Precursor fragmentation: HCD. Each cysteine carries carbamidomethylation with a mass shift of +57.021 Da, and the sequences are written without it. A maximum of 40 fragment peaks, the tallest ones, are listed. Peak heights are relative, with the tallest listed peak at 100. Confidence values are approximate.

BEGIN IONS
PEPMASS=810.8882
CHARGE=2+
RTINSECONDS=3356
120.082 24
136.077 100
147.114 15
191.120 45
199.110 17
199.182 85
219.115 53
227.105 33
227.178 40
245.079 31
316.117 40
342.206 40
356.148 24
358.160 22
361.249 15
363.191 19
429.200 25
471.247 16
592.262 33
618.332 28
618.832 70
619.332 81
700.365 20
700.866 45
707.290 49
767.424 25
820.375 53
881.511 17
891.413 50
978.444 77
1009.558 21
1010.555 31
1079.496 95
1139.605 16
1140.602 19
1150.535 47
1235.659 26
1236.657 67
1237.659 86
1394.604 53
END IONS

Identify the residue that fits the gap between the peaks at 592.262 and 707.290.
The observed gap, 115.028, agrees with the residue mass of aspartate (D), 115.027.

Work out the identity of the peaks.
147.114 -> y1 | 363.191 -> y3 | 592.262 -> y5 | 707.290 -> y6 | 820.375 -> y7 | 891.413 -> y8 | 978.444 -> y9 | 1079.496 -> y10 | 1150.535 -> y11 | 1394.604 -> y13 | 227.178 -> b2 | 342.206 -> b3 | 471.247 -> b4 | 199.182 -> a2 | 245.079 -> int DE | 316.117 -> int DEA | 429.200 -> int LDEA

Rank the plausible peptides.
LLDEATSALDNDSEK [99%]

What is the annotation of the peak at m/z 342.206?
m/z 342.206, ion b3, the first 3 residues (LLD), charge 1+.

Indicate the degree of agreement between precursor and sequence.
Compared with the calculated m/z (810.8836), the error amounts to +5.7 ppm.